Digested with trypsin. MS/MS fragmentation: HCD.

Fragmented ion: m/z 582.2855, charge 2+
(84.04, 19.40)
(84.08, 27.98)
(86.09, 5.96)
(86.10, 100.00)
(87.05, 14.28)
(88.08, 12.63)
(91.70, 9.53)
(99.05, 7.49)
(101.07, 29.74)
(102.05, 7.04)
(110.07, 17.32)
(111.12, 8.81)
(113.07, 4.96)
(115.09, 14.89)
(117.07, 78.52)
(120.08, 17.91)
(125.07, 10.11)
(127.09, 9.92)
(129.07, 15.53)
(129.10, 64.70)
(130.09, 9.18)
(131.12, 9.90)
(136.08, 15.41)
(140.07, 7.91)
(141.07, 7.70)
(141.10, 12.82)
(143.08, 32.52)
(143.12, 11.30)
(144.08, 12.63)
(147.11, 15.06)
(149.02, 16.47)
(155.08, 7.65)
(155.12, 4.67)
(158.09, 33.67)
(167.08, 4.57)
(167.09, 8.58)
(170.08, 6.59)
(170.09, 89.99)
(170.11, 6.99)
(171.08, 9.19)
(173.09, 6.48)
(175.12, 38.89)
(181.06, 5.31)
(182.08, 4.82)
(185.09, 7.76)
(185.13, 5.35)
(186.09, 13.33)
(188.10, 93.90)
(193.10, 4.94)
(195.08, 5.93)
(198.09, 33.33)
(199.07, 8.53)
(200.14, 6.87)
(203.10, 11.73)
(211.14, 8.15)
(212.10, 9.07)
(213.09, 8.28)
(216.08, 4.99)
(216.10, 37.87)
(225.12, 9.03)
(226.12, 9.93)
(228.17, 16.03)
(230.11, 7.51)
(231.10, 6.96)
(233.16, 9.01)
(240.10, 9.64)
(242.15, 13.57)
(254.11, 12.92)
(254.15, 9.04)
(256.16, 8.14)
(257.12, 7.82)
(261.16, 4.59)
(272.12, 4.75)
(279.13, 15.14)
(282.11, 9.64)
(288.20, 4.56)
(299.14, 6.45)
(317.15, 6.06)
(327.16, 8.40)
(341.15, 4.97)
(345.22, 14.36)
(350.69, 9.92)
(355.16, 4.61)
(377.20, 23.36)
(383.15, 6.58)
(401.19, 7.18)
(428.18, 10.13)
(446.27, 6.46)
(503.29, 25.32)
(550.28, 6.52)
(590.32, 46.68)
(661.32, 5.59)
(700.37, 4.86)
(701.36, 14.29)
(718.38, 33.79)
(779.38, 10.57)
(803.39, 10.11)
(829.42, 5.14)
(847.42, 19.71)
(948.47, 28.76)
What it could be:
- [Carbamidomethyl]-SATEQSGTGIR (0.70)
- none of these (0.30)
Measured neutral mass: 1162.556 Da
Assignments: E-H2O immonium (84.04), L/I immonium (86.10), Q immonium (101.07), E immonium (102.05), a1+ (117.07), internal AT-H2O (155.08), y1-NH3+ (158.09), internal AT (173.09), y1+ (175.12), a2+ (188.10), b2-H2O+ (198.09), internal TE-CO (203.10), internal TE-H2O (213.09), b2+ (216.10), internal TE (231.10), y2+ (288.20), b3-H2O+ (299.14), b3+ (317.15), y3+ (345.22), y7-H2O++ (350.69), b4-H2O+ (428.18), y4+ (446.27), y5+ (503.29), y6+ (590.32), y7-H2O+ (700.37), y7-NH3+ (701.36), y7+ (718.38), y8-H2O+ (829.42), y8+ (847.42), y9+ (948.47)